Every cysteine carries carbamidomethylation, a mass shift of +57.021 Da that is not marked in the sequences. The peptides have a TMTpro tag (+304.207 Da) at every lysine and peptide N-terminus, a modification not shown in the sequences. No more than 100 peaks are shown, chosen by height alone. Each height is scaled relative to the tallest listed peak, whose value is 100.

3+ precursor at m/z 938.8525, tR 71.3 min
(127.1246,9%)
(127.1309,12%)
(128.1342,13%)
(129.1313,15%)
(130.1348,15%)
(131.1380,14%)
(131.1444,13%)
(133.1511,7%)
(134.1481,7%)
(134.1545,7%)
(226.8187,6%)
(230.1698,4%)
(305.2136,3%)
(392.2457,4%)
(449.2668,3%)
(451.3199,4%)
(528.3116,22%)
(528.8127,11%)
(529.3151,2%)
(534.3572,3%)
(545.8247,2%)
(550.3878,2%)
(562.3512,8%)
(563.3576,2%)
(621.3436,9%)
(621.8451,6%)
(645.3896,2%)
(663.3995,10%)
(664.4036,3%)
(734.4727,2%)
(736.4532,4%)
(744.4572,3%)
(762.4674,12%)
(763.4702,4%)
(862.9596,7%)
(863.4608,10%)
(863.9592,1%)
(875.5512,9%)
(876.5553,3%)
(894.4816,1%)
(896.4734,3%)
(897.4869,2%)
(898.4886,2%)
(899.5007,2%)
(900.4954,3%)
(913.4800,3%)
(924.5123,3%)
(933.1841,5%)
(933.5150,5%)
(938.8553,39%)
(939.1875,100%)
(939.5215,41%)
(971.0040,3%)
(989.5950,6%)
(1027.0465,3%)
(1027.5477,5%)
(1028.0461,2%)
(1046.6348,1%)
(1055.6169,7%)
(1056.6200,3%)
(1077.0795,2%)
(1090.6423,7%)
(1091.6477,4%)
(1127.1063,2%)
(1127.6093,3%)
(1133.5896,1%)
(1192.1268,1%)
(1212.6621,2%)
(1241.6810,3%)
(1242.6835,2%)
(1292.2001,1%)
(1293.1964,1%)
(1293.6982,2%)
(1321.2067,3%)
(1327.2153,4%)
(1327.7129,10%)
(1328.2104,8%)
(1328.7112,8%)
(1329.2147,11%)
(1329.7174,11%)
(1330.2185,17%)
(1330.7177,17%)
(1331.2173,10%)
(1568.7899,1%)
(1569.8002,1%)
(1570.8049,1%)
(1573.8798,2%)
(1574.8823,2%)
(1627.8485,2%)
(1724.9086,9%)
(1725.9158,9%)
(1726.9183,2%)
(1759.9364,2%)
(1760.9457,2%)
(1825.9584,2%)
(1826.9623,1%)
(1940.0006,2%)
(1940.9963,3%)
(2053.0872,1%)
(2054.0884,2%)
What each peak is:
451.3199: y1 +K
550.3878: y2 +V
736.4532: y4 +GE
1055.6169: y6 +YR
528.3116: y6^2
1241.6810: y8 +AD
621.3436: y8^2
1627.8485: y12
1724.9086: y13 +P
862.9596: y13^2
1825.9584: y14 +T
913.4800: y14^2
1940.0006: y15 +N
2053.0872: y16 +L
1027.0465: y16^2
1127.1063: y18^2 +TV
392.2457: b1 +S
449.2668: b2 +G
562.3512: b3 +L
663.3995: b4 +T
762.4674: b5 +V
875.5512: b6 +L
989.5950: b7 +N
1090.6423: b8 +T
1573.8798: b13
1759.9364: b15 +AD
645.3896: b4-H2O
744.4572: b5-H2O
534.3572: a3
734.4727: a5
933.1841: precursor-NH3^3
938.8553: precursor^3
305.2136: tag ion
127.1246: reporter ion
127.1309: reporter ion
128.1342: reporter ion
129.1313: reporter ion
130.1348: reporter ion
131.1380: reporter ion
131.1444: reporter ion
133.1511: reporter ion
134.1481: reporter ion
134.1545: reporter ion
528.8127: y6^2 M+1
529.3151: y6^2 M+2
563.3576: b3 M+1
621.8451: y8^2 M+1
664.4036: b4 M+1
763.4702: b5 M+1
863.4608: y13^2 M+1
863.9592: y13^2 M+2
876.5553: b6 M+1
933.5150: precursor-NH3^3 M+1
939.1875: precursor^3 M+1
939.5215: precursor^3 M+2
1027.5477: y16^2 M+1
1028.0461: y16^2 M+2
1056.6200: y6 M+1
1091.6477: b8 M+1
1127.6093: y18^2 M+1
1242.6835: y8 M+1
1574.8823: b13 M+1
1725.9158: y13 M+1
1726.9183: y13 M+2
1760.9457: b15 M+1
1826.9623: y14 M+1
1940.9963: y15 M+1
2054.0884: y16 M+1
Peptide matches: {"SGLTVLNTPGTIDADYRGEVK": "99%"}
Mods: only the fixed ones; Calculated monoisotopic mass: 2813.5420 Da; Share of listed intensity explained: 79%; Bond coverage: 14 of 20; Protein: Deoxyuridine 5'-triphosphate nucleotidohydrolase (dut, P61906); Position in protein: 75-95; Species: Bdellovibrio bacteriovorus; Precursor neutral mass: 2813.536 Da; Stretches of unproven order: G10-D13, A14-D15, Y16-R17, G18-E19

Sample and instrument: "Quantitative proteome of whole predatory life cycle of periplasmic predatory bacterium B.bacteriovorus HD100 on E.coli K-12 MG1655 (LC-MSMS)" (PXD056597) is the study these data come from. The sample was prepared from Bdellovibrio bacteriovorus HD100. Sample conditions: strain: HD100 and K-12 MG1655; material: cell pellet; genotype: wild type; medium: Ca/HEPES buffer. Digestion of the proteins employed trypsin. Data acquired on Orbitrap Fusion Lumos.